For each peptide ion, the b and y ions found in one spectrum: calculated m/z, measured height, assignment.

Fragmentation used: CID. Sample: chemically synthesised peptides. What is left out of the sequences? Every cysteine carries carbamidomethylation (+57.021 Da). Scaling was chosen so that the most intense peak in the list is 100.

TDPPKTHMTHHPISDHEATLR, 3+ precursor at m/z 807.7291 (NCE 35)
<pre>
(288.203,1) y2
(314.135,1) b3
(363.698,2) y6++
(389.198,2) b7++
(389.251,2) y3
(411.187,1) b4
(421.212,1) y7++
(454.718,1) b8++
(460.288,9) y4
(464.728,3) y8++
(505.242,1) b9++
(539.282,1) b5
(569.796,61) y10++
(573.772,1) b10++
(589.330,5) y5
(638.326,27) y11++
(640.330,4) b6
(642.301,23) b11++
(690.828,2) b12++
(706.855,9) y12++
(726.389,36) y6
(747.370,3) b13++
(757.379,6) y13++
(777.389,7) b7
(790.886,4) b14++
(822.899,6) y14++
(841.416,5) y7
(848.399,10) b15++
(891.429,17) y15++
(908.429,3) b8
(928.448,14) y8
(941.952,26) y16++
(981.450,5) b17++
(1006.000,10) y17++
(1009.477,2) b9
(1041.532,4) y9
(1054.526,31) y18++
(1067.492,20) b19++
(1103.053,20) y19++
(1124.034,2) b20++
(1138.585,100) y10
(1146.536,5) b10
(1275.644,4) y11
(1283.595,4) b11
(1412.703,1) y12
</pre>

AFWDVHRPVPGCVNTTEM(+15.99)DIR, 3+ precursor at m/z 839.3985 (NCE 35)
<pre>
(288.203,31) y2
(340.158,1) y5++
(403.230,2) y3
(405.192,2) b3
(441.205,1) y7++
(498.227,2) y8++
(505.254,3) b8++
(520.219,7) b4
(550.265,4) y4
(554.788,11) b9++
(603.314,6) b10++
(619.287,10) b5
(627.776,2) y10++
(631.825,4) b11++
(656.287,4) y11++
(679.308,7) y5
(704.813,39) y12++
(711.840,15) b12++
(754.348,9) y13++
(756.346,14) b6
(761.375,30) b13++
(780.356,10) y6
(818.396,100) b14++
(868.920,6) b15++
(880.925,25) y15++
(912.448,26) b7
(919.444,5) b16++
(949.454,43) y16++
(995.446,16) y8
(998.988,11) y17++
(1009.500,2) b8
(1056.502,28) y18++
(1057.483,13) b18++
(1094.515,7) y9
(1108.569,31) b9
(1114.996,91) b19++
(1149.541,11) y19++
(1171.538,6) b20++
(1205.621,4) b10
(1223.076,1) y20++
(1254.545,3) y10
(1262.643,2) b11
(1311.567,2) y11
(1408.620,9) y12
(1422.674,1) b12
(1507.688,1) y13
(1521.742,2) b13
(1604.741,1) y14
(1635.785,1) b14
</pre>

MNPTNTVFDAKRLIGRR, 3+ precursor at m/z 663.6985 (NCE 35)
<pre>
(246.091,4) b2
(251.166,1) y4++
(307.708,1) y5++
(331.220,1) y2
(343.143,1) b3
(388.242,1) y3
(444.191,1) b4
(449.806,1) y7++
(485.325,6) y8++
(501.326,1) y4
(542.839,1) y9++
(558.234,1) b5
(610.292,1) b11++
(614.410,7) y5
(616.373,7) y10++
(659.282,1) b6
(665.907,1) y11++
(688.343,1) b12++
(716.431,7) y12++
(744.885,1) b13++
(758.350,1) b7
(770.511,1) y6
(773.452,12) y13++
(801.427,1) b14++
(823.976,9) y14++
(829.938,2) b15++
(872.502,100) y15++
(898.606,1) y7
(905.419,1) b8
(907.988,3) b16++
(929.524,8) y16++
(969.643,1) y8
(1020.445,1) b9
(1084.670,1) y9
(1091.483,1) b10
(1219.578,1) b11
(1231.738,1) y10
(1330.807,1) y11
(1375.679,1) b12
(1431.854,1) y12
</pre>

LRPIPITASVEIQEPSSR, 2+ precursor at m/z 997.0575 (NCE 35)
<pre>
(349.183,1) y3
(367.245,2) b3
(446.236,60) y4
(480.329,8) b4
(524.829,4) b10++
(566.286,3) y10++
(575.278,6) y5
(577.382,3) b5
(589.351,7) b11++
(652.328,5) y12++
(690.466,6) b6
(703.337,9) y6
(757.396,5) y14++
(774.443,4) b14++
(791.514,5) b7
(813.938,3) y15++
(816.421,58) y7
(862.465,17) y16++
(862.551,17) b8
(866.486,6) b16++
(910.002,9) b17++
(940.515,14) y17++
(945.464,14) y8
(949.583,12) b9
(1044.532,7) y9
(1048.651,11) b10
(1131.564,18) y10
(1177.694,61) b11
(1202.601,12) y11
(1290.778,14) b12
(1303.649,26) y12
(1416.733,3) y13
(1418.837,15) b13
(1513.786,61) y14
(1547.879,100) b14
(1626.870,2) y15
(1644.932,1) b15
(1723.922,91) y16
(1731.964,2) b16
(1818.996,10) b17
</pre>

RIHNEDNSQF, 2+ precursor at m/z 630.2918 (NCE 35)
<pre>
(270.192,6) b2
(294.145,6) y2
(325.672,1) b5++
(381.177,4) y3
(383.186,1) b6++
(407.251,17) b3
(440.207,6) b7++
(483.723,14) b8++
(495.220,3) y4
(521.294,6) b4
(547.752,100) b9++
(610.247,2) y5
(650.337,12) b5
(739.289,2) y6
(765.364,13) b6
(853.332,6) y7
(879.407,9) b7
(966.439,12) b8
(990.391,3) y8
(1094.497,1) b9
</pre>

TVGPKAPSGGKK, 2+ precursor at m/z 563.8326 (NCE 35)
<pre>
(398.222,2) b9++
(435.264,9) y9++
(463.775,100) y10++
(483.293,2) b5
(513.309,3) y11++
(573.336,16) y6
(644.373,21) y7
(651.382,3) b7
(738.414,6) b8
(772.468,6) y8
(852.457,10) b10
(869.520,5) y9
(926.542,11) y10
(980.552,18) b11
</pre>

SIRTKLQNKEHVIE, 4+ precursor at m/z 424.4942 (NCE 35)
<pre>
(148.060,4) y1
(179.116,1) b3++
(196.127,1) b5+++
(201.123,1) b2
(249.140,1) y4++
(252.141,1) y6+++
(261.145,2) y2
(276.508,1) b7+++
(293.687,1) b5++
(314.522,1) b8+++
(350.229,1) b6++
(357.221,1) b9+++
(357.224,1) b3
(360.213,1) y3
(370.536,1) y9+++
(377.708,1) y6++
(400.235,1) b10+++
(413.235,4) y10+++
(414.259,1) b7++
(434.730,1) y7++
(445.921,10) b11+++
(458.272,1) b4
(471.280,1) b8++
(478.944,49) b12+++
(497.272,1) y4
(498.951,1) y12+++
(516.639,100) b13+++
(535.327,1) b9++
(536.646,1) y13+++
(555.301,1) y9++
(586.367,1) b5
(599.849,1) b10++
(619.349,1) y10++
(626.314,1) y5
(668.378,1) b11++
(699.451,1) b6
(717.912,1) b12++
(754.409,1) y6
(774.454,1) b13++
(827.510,1) b7
(868.452,1) y7
(941.553,1) b8
(996.511,1) y8
(1069.648,1) b9
</pre>

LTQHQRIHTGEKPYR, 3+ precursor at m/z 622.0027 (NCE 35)
<pre>
(175.119,1) y1
(215.139,2) b2
(218.121,1) y3++
(282.169,1) y4++
(304.661,1) b5++
(338.182,1) y2
(343.198,1) b3
(375.201,3) y6++
(382.712,10) b6++
(425.725,28) y7++
(435.235,21) y3
(439.254,8) b7++
(480.257,9) b4
(494.254,28) y8++
(507.783,47) b8++
(550.796,32) y9++
(558.307,19) b9++
(563.330,29) y4
(586.818,100) b10++
(608.315,16) b5
(651.339,22) b11++
(692.876,34) y11++
(715.387,16) b12++
(749.394,28) y6
(761.405,86) y12++
(763.913,3) b13++
(764.416,10) b6
(825.435,41) y13++
(845.445,16) b14++
(850.442,41) y7
(875.958,9) y14++
(877.500,14) b7
(987.501,9) y8
(1014.559,8) b8
(1100.585,1) y9
(1115.607,1) b9
(1256.686,1) y10
(1301.671,1) b11
</pre>